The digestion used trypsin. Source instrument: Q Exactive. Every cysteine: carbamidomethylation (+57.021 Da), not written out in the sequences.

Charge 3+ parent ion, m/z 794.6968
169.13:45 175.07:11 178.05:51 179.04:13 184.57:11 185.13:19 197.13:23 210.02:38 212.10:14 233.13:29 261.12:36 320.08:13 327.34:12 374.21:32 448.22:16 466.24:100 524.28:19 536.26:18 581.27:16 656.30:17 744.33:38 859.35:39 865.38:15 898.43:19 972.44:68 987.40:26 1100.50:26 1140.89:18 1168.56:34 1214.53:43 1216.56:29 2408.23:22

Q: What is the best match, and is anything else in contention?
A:
1. DSFDDR(+10)GPSLNPVLDYDHGSR(+10) - 0.99

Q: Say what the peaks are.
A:
466.24  y4
972.44  y8
169.13  internal PV-CO
1214.53  b11
859.35  y7
744.33  y6
1168.56  y10
987.40  b9
1100.50  b10
197.13  internal PV
185.13  y1
536.26  y9²⁺
656.30  b12²⁺
581.27  y5
448.22  y4-H2O
212.10  internal NP
175.07  a2

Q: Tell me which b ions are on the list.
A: b9, b10, b11 and b12.